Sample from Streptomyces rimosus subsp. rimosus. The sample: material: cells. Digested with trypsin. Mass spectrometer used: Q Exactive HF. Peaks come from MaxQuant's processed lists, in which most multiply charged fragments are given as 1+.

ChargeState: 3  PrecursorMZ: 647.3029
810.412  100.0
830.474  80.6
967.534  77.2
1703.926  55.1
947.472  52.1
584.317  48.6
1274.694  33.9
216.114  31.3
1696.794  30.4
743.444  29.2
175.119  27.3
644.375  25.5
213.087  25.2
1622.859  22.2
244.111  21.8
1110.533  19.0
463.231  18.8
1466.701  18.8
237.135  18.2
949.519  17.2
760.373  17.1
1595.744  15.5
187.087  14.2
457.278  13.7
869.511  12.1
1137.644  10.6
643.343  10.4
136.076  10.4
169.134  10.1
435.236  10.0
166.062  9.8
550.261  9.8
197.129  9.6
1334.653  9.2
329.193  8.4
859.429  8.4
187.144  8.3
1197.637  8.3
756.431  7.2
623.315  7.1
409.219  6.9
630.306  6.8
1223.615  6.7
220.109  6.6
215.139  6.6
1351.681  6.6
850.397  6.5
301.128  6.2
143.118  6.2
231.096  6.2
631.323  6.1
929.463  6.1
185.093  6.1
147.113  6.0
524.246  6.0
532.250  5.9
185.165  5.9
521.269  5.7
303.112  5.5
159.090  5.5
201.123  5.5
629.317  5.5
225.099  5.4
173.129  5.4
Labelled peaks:
  136.076 imm Y
  159.090 imm W
  175.119 y1
  216.114 a2
  244.111 b2
  329.193 y3
  584.317 y6
  810.412 y8
  929.463 y9-18
  947.472 y9
  1110.533 y10
  1223.615 y11
  1334.653 y12-17
  1351.681 y12
  1466.701 y13
  1595.744 y14
  1696.794 y15
Match: GWTEDQIYHPEPGTPGR
Estimated confidence: 0.99
Mods: none | Precursor error: +0.4 ppm | Intensity explained: 38% | Protein match: Erythronolide synthase, modules 3 and 4 (eryA1, A0ABY3YS67) | Residues: 92-108 | Taxon: Streptomyces rimosus | Observed mass: 1938.887 Da